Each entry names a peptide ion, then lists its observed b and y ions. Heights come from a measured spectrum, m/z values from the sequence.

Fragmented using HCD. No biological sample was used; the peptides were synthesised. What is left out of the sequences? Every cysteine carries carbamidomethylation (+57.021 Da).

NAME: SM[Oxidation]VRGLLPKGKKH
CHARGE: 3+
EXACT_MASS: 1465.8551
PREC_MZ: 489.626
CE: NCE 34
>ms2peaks
156.077: 100 [y1]
347.722: 64 [y6²⁺]
773.434: 50 [b7]
660.350: 47 [b6]
694.436: 38 [y6]
469.288: 34 [y4]
597.383: 22 [y5]
656.400: 21 [b12²⁺]
592.353: 10 [b11²⁺]
284.172: 9 [y2]
330.679: 7 [b6²⁺]
412.267: 5 [y3]
235.075: 4 [b2]
299.195: 4 [y5²⁺]
547.266: 4 [b5]
404.264: 3 [y7²⁺]
616.901: 3 [y11²⁺]
387.221: 2 [b7²⁺]
528.305: 2 [b10²⁺]
998.582: 2 [b9]
274.136: 1 [b5²⁺]
435.747: 1 [b8²⁺]
489.316: 1 [y9²⁺]

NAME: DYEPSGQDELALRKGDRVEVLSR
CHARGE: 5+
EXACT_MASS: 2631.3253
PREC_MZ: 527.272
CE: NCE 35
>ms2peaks
619.350: 100 [y16³⁺]
710.054: 74 [y19³⁺]
537.993: 63 [y14³⁺]
581.008: 54 [y15³⁺]
279.098: 46 [b2]
500.299: 46 [y13³⁺]
681.043: 44 [y18³⁺]
175.119: 28 [y1]
429.761: 24 [y7²⁺]
408.140: 16 [b3]
662.036: 15 [y17³⁺]
476.620: 9 [y12³⁺]
515.786: 5 [y9²⁺]
579.833: 5 [y10²⁺]
742.405: 5 [y20³⁺]
474.303: 4 [y4]
375.235: 3 [y3]
603.346: 3 [y5]
702.414: 3 [y6]
262.151: 2 [y2]
438.925: 2 [y11³⁺]
505.193: 1 [b4]

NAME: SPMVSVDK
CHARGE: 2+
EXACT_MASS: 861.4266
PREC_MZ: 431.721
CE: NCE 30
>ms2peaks
388.205: 100 [y7²⁺]
678.349: 92 [y6]
147.113: 86 [y1]
547.309: 73 [y5]
448.240: 59 [y4]
262.140: 37 [y2]
185.092: 33 [b2]
415.201: 12 [b4]
775.402: 11 [y7]
316.133: 10 [b3]
361.208: 10 [y3]

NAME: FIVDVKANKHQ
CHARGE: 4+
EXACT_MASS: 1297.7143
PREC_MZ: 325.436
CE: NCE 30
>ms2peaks
363.206: 100 [y6²⁺]
597.310: 70 [y5]
284.135: 69 [y2]
147.076: 60 [y1]
470.254: 55 [y8²⁺]
412.741: 48 [y7²⁺]
261.160: 29 [b2]
519.788: 27 [y9²⁺]
725.405: 27 [y6]
526.273: 20 [y4]
275.496: 13 [y7³⁺]
299.159: 11 [y5²⁺]
412.230: 11 [y3]
475.255: 4 [b4]
360.228: 2 [b3]

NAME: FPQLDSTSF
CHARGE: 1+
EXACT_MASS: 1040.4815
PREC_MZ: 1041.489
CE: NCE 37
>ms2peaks
373.187: 100 [b3]
245.128: 71 [b2]
601.298: 29 [b5]
486.271: 25 [b4]
253.118: 21 [y2]
166.086: 9 [y1]
894.420: 8 [y8]
354.166: 5 [y3]
688.330: 3 [b6]
876.410: 3 [b8]
669.309: 2 [y6]

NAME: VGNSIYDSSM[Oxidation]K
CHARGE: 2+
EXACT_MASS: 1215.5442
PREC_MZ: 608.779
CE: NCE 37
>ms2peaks
746.303: 100 [y6]
468.212: 64 [y4]
583.239: 47 [y5]
157.097: 42 [b2]
294.148: 36 [y2]
271.140: 32 [b3]
381.180: 27 [y3]
136.074: 24 [immonium Y]
358.172: 24 [b4]
859.387: 19 [y7]
147.113: 17 [y1]
946.419: 14 [y8]
1117.483: 12 [y10]
1060.462: 3 [y9]

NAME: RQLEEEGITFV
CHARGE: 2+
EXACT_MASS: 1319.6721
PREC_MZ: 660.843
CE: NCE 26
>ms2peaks
1056.532: 100 [b9]
955.484: 91 [b8]
265.155: 70 [y2]
528.770: 45 [b9²⁺]
842.400: 41 [b7]
785.379: 20 [b6]
366.202: 18 [y3]
1203.600: 12 [b10]
656.336: 10 [b5]
527.294: 9 [b4]
421.704: 7 [b7²⁺]
478.246: 6 [b8²⁺]
118.086: 4 [y1]
398.251: 4 [b3]
602.304: 4 [b10²⁺]
285.167: 1 [b2]
393.193: 1 [b6²⁺]

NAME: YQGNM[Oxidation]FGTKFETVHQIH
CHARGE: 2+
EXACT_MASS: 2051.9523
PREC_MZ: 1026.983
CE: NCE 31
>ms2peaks
156.077: 100 [y1]
534.278: 64 [y4]
892.907: 61 [b15²⁺]
269.161: 53 [y2]
292.129: 41 [b2]
828.877: 34 [b14²⁺]
397.219: 30 [y3]
949.449: 27 [b16²⁺]
1010.505: 26 [y8]
1296.670: 24 [y11]
881.422: 19 [y15²⁺]
1443.738: 16 [y12]
863.437: 15 [y7]
610.229: 13 [b5]
734.394: 13 [y6]
852.912: 10 [y14²⁺]

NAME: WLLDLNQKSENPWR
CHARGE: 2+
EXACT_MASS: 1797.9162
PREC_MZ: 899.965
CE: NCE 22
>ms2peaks
750.384: 100 [y12²⁺]
788.369: 56 [y6]
300.171: 44 [b2]
693.842: 44 [y11²⁺]
1158.565: 44 [y9]
458.251: 33 [y3]
528.282: 33 [b4]
572.294: 33 [y4]
1271.649: 33 [y10]
175.119: 22 [y1]
636.328: 22 [y10²⁺]
806.926: 22 [y13²⁺]
883.467: 22 [b7]
916.464: 22 [y7]
1011.562: 22 [b8]
1044.522: 22 [y8]
1227.637: 22 [b10]
1341.680: 22 [b11]
641.366: 11 [b5]
701.337: 11 [y5]
1499.760: 11 [y12]

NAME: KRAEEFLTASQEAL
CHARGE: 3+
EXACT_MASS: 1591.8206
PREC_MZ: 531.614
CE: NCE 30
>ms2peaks
695.852: 100 [b12²⁺]
132.102: 66 [y1]
631.330: 60 [b11²⁺]
203.139: 38 [y2]
523.785: 32 [b9²⁺]
567.301: 32 [b10²⁺]
731.370: 30 [b13²⁺]
488.267: 14 [b8²⁺]
874.478: 11 [b7]
1046.563: 11 [b9]
761.394: 7 [b6]
975.526: 7 [b8]
437.743: 6 [b7²⁺]
614.326: 6 [b5]
1133.595: 5 [b10]
381.201: 2 [b6²⁺]
832.441: 2 [y8]
460.240: 1 [y4]

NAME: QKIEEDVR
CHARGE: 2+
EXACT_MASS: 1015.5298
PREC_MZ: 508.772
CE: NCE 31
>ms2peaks
274.187: 100 [y2]
760.384: 55 [y6]
647.299: 40 [y5]
518.257: 15 [y4]
175.119: 7 [y1]
389.214: 7 [y3]
444.743: 6 [y7²⁺]
370.245: 5 [b3]
257.161: 4 [b2]
743.357: 4 [b6]
888.479: 2 [y7]

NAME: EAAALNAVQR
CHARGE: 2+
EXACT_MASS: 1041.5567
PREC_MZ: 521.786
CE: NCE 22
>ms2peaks
587.326: 100 [y5]
700.410: 57 [y6]
473.283: 29 [y4]
771.447: 27 [y7]
842.484: 22 [y8]
402.246: 21 [y3]
303.178: 19 [y2]
421.746: 19 [y8²⁺]
201.087: 17 [b2]
343.161: 17 [b4]
272.124: 16 [b3]
175.119: 12 [y1]
456.245: 12 [b5]
386.227: 9 [y7²⁺]
570.288: 9 [b6]
350.709: 8 [y6²⁺]
457.264: 5 [y9²⁺]
641.325: 2 [b7]
740.394: 2 [b8]
868.452: 1 [b9]